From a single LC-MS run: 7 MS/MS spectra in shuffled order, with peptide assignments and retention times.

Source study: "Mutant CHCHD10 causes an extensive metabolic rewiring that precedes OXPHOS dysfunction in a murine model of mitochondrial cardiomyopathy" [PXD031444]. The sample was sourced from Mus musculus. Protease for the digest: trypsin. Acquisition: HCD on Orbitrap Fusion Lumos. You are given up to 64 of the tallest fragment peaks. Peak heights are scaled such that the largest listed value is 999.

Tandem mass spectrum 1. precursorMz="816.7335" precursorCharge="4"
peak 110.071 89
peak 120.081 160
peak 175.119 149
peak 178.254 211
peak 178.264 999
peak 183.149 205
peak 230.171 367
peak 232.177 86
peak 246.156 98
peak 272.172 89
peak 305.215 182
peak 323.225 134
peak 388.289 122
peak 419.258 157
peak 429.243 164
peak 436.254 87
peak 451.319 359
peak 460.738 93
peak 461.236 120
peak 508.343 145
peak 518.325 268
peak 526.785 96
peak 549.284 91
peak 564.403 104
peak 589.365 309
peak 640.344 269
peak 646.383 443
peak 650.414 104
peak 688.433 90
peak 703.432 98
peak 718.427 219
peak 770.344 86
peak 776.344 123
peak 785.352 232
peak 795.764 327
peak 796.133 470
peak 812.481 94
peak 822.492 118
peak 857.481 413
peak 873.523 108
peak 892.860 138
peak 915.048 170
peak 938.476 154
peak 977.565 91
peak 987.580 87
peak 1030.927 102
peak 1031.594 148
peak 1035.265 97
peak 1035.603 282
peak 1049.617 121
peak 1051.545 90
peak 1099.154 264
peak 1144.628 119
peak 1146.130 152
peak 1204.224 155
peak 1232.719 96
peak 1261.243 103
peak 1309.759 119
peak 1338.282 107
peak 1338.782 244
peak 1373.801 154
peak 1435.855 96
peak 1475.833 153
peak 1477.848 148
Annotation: 646.383 b(4), 857.481 b(7), 589.365 b(3), 518.325 b(2), 1099.154 y(16)++, 1338.782 y(11), 718.427 y(12)++, 305.215 intact tag, 915.048 b(13)++, 419.258 b(1), 1204.224 y(18)++, 1373.801 y(23)++, 175.119 y(1), 1049.617 y(15)++, 1309.759 y(21)++, 873.523 y(21)+++, 1338.282 y(22)++, 1261.243 y(20)++, 1232.719 y(19)++, 1435.855 y(12), 812.481 prec-NH3++++, 272.172 y(2)
ID: [TMTpro]-NVAGPGGPIVTK[TMTpro]EPVTVQEILQRPR
P(correct): 99%
Retention time: 71.2 min

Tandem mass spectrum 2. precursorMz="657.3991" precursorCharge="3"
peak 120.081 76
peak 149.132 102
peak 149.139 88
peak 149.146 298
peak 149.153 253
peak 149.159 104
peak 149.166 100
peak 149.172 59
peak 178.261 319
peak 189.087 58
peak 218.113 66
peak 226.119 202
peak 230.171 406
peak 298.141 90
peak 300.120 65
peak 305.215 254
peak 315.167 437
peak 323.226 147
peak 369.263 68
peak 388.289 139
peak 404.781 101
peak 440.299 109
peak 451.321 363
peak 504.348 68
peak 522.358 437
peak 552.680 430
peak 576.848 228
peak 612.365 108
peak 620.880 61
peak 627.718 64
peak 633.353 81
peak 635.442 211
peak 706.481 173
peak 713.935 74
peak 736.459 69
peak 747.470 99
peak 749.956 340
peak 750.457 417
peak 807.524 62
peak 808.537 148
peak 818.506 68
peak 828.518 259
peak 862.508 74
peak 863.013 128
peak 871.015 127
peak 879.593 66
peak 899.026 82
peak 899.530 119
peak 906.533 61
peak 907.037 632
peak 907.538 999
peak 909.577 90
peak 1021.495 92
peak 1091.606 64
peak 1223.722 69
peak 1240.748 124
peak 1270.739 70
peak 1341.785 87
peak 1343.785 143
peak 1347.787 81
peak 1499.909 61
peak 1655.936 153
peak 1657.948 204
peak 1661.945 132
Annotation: 315.167 y(3), 828.518 b(8)++, 305.215 intact tag, 576.848 b(6)++, 440.299 b(3)++, 612.365 b(7)++, 404.781 b(2)++, 747.470 y(4), 298.141 y(3)-NH3, 1223.722 b(7), 818.506 y(5), 369.263 b(1)++, 879.593 b(3), 218.113 y(2), 1091.606 y(8)
ID: [TMTpro]-K[TMTpro]AASGEAK[TMTpro]PQA
P(correct): 99%
Retention time: 22.1 min

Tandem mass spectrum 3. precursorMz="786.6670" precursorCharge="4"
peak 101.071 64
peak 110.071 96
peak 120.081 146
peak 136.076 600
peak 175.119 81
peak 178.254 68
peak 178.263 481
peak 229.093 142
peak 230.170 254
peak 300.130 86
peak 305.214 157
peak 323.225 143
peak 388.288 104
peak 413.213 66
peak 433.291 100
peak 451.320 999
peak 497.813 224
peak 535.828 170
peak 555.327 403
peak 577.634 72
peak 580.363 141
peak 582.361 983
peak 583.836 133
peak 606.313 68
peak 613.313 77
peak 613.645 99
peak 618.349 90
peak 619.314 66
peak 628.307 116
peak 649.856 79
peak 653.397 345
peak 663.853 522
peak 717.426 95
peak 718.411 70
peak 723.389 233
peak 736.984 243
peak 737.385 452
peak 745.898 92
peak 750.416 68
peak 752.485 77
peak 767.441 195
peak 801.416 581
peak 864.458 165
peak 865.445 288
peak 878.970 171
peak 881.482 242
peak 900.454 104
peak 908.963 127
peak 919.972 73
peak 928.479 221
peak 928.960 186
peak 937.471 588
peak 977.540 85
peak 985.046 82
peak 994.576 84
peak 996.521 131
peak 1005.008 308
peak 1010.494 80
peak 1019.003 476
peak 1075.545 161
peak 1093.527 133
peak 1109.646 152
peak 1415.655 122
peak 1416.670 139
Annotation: 451.320 y(1), 582.361 y(2), 136.076 imm Y, 937.471 b(11)++, 801.416 b(8)++, 663.853 b(6)++, 1019.003 b(12)++, 737.385 b(7)++, 555.327 b(4)++, 653.397 y(3), 865.445 b(9)++, 881.482 y(5), 497.813 b(3)++, 767.441 y(4), 928.960 b(11)-NH3++, 864.458 y(5)-NH3, 1075.545 b(13)++, 305.214 intact tag, 1109.646 b(4), 120.081 imm F, 229.093 NN internal, 583.836 b(5)++, 908.963 b(10)++, 900.454 b(10)-NH3++, 433.291 b(2)++, 300.130 NNA internal, 977.540 y(6)-NH3, 994.576 y(6), 1010.494 b(12)-NH3++, 750.416 y(4)-NH3, 413.213 LNNA internal, 101.071 imm Q
ID: [TMTpro]-QK[TMTpro]EN[Deamidated]GC[Carbamidomethyl]FQQSGYLLNNAMK[TMTpro]
P(correct): 99%
Retention time: 62.0 min

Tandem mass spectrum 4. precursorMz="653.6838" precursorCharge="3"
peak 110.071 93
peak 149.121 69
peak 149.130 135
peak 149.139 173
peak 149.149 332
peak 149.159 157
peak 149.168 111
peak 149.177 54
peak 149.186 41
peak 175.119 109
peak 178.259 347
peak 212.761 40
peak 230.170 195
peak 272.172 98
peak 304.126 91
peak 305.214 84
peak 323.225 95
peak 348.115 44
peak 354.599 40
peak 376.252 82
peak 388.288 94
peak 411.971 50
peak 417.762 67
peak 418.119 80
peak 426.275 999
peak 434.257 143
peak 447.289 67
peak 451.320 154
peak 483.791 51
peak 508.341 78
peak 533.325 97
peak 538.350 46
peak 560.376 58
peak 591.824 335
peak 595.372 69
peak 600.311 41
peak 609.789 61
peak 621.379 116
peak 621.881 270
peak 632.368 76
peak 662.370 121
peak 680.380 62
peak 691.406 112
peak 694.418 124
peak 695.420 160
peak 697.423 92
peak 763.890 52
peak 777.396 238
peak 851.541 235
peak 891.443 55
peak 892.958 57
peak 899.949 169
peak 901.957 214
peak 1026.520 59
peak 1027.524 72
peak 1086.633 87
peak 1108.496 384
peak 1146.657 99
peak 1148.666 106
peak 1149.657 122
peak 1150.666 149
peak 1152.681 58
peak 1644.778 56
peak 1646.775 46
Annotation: 426.275 y(4)++, 1108.496 b(7), 591.824 y(7)++, 777.396 b(4), 851.541 y(4), 434.257 b(1), 662.370 b(3), 175.119 y(1), 533.325 b(2), 305.214 intact tag, 417.762 y(4)-NH3++, 892.958 b(10)++, 483.791 y(5)++
ID: [TMTpro]-EVEN[Deamidated]SEDPK[TMTpro]FR
P(correct): 99%
Retention time: 32.3 min

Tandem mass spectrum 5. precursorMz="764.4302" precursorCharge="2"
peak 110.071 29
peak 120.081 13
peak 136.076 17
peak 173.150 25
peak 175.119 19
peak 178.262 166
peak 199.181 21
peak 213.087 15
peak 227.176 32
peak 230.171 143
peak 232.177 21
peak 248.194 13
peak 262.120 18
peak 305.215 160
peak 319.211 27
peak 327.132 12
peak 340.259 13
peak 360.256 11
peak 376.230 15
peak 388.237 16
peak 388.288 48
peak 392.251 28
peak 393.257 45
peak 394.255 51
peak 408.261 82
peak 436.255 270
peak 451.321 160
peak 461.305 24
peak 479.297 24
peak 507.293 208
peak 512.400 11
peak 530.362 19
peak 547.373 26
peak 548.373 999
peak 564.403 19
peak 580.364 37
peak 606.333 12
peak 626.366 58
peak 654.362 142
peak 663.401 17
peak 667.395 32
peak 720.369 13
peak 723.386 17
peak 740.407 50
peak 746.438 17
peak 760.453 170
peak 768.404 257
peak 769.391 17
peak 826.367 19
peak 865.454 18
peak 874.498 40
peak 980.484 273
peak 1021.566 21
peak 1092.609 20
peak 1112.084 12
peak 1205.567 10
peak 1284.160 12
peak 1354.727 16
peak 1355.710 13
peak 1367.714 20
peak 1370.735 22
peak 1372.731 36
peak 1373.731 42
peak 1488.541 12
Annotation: 548.373 y(2), 980.484 b(6), 436.255 b(1), 768.404 b(4), 507.293 b(2), 760.453 y(4), 451.321 y(1), 305.215 intact tag, 654.362 b(3), 408.261 a(1), 626.366 a(3), 740.407 a(4), 874.498 y(5), 479.297 a(2), 1021.566 y(6), 1092.609 y(7), 530.362 y(2)-H2O, 865.454 b(5), 262.120 FN internal, 663.401 y(3), 213.087 PD internal, 120.081 imm F, 327.132 NPD internal
ID: [TMTpro]-MAFNPDPK[TMTpro]
P(correct): 99%
Retention time: 52.6 min

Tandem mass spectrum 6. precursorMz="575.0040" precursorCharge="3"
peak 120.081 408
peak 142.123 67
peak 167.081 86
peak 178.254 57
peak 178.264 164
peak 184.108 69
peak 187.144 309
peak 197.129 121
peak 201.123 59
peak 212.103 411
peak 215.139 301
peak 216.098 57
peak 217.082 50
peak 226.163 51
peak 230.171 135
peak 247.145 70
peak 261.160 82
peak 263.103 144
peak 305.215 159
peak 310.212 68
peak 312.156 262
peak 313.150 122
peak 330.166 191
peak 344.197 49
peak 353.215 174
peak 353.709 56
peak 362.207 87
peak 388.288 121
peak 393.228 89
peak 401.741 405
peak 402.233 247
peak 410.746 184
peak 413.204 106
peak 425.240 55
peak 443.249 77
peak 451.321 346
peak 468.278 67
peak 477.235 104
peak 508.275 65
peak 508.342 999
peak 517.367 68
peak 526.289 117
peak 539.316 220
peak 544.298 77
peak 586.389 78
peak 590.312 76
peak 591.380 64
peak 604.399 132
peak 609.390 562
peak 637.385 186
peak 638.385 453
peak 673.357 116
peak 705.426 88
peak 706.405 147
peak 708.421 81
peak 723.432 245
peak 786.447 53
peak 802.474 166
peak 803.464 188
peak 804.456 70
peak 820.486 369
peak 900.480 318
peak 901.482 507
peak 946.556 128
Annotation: 508.342 y(2), 609.390 y(3), 212.103 PN internal, 120.081 imm F, 401.741 y(5)-H2O++, 820.486 y(5), 451.321 y(1), 187.144 a(2), 215.139 b(2), 312.156 TLD-H2O internal, 402.233 y(5)-NH3++, 723.432 y(4), 330.166 TLD internal, 803.464 y(5)-NH3, 410.746 y(5)++, 353.215 y(4)-H2O++, 802.474 y(5)-H2O, 305.215 intact tag, 706.405 y(4)-NH3, 313.150 PNT internal, 197.129 b(2)-H2O, 526.289 b(5)-H2O, 477.235 DTIF internal, 705.426 y(4)-H2O, 362.207 TIF internal, 261.160 IF internal, 544.298 b(5), 443.249 b(4), 804.456 b(7), 247.145 FV internal, 184.108 PN-CO internal, 310.212 b(3)-H2O, 591.380 y(3)-H2O, 216.098 NT internal, 353.709 y(4)-NH3++, 425.240 b(4)-H2O, 786.447 b(7)-H2O, 226.163 y(1)++, 217.082 DT internal, 344.197 FVP internal
ID: LTLDTIFVPNTGK[TMTpro]
P(correct): 98%
Retention time: 78.9 min

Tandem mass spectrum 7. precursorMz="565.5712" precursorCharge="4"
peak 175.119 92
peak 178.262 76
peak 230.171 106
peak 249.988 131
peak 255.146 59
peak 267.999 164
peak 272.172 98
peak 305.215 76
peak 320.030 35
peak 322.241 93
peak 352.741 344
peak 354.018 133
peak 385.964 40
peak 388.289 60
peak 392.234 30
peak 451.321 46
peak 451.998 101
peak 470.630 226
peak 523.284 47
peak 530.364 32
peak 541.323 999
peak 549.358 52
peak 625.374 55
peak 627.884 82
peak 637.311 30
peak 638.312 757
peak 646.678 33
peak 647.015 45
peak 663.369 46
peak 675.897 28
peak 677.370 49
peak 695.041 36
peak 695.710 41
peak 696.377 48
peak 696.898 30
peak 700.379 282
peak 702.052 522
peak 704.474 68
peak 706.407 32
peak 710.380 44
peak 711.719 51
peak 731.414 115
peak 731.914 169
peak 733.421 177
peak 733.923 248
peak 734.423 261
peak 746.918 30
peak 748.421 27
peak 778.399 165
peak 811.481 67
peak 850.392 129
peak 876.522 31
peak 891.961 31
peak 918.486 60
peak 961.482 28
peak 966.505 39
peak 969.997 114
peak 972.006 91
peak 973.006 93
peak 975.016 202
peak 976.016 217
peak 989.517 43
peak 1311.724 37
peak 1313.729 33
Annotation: 541.323 y(9)+++, 638.312 b(2), 352.741 y(3)++, 470.630 y(7)+++, 778.399 b(8)++, 850.392 b(4), 272.172 y(2), 175.119 y(1), 305.215 intact tag, 704.474 y(3), 811.481 y(9)++, 918.486 PDK[TMTpro]TGD internal, 255.146 y(2)-NH3, 523.284 b(1), 663.369 b(9)+++, 706.407 DK[TMTpro]TG internal, 530.364 K[TMTpro]P internal, 876.522 y(5)
ID: [TMTpro]-W[Dioxidation]DPDK[TMTpro]TGDK[TMTpro]PR
P(correct): 90%
Retention time: 31.6 min